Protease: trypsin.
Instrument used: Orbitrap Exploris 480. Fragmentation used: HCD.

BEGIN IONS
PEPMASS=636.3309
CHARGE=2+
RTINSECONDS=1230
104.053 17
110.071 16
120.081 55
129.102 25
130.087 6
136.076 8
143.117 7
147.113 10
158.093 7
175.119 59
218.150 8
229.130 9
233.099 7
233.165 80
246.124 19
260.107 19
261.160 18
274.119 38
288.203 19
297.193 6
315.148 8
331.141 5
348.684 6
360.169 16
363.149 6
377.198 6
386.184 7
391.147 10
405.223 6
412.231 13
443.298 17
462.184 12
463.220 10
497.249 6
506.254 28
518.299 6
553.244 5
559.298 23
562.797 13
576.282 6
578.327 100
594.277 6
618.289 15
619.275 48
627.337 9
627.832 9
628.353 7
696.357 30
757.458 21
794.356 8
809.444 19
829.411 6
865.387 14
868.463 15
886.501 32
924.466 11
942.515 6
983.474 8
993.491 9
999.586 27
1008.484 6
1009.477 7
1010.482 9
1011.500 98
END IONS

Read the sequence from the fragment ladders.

Taking the precursor at m/z 636.3309 with its charge of 2+, we get a neutral mass of 1270.647 Da.

y series read C-terminus first; origin at water plus a proton (19.018):
y1 147.113: +128.095 = K
y2 218.150: +71.037 = A
y4 412.231: +194.081 = tentatively G + H, order unknown
y5 559.298: +147.067 = F
y6 696.357: +137.059 = H
y7 809.444: +113.087 = L/I
y8 924.466: +115.022 = D
y9 1011.500: +87.034 = S
MH+ exceeds the last y ion by 260.15, corresponding to tentatively F + L/I, order unknown

Take a proton (1.007) as the start and read the b series from the N-terminus:
b2 261.160: +260.153 = tentatively F + L/I, order unknown
b4 463.220: +202.060 = tentatively A + M, or C + V, or D + S, order unknown

That gives (260.153 Da)SDLHF(194.081 Da)AK; these steps do not settle the rest. L = Leu or Ile.

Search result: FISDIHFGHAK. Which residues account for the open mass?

260.153 = FI (calculated 260.152)
194.081 = GH (calculated 194.080)
Peptide mass: 1270.646 Da (calculated).

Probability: 99%
Interpreted peaks:
  110.071 immonium H
  120.081 immonium F
  129.102 y1-18
  130.087 y1-17
  147.113 y1
  218.150 y2
  233.165 a2
  261.160 b2
  348.684 y6^2
  405.223 y7^2
  412.231 y4
  463.220 b4
  497.249 y9-18^2
  506.254 y9^2
  559.298 y5
  562.797 y10^2
  696.357 y6
  809.444 y7
  924.466 y8
  993.491 y9-18
  1011.500 y9
Further peaks fit a co-eluting peptide: SWIEGSGLPAKK [z=2] - b2 274.119, y4 443.298, y8 757.458, y9 886.501, y10 999.586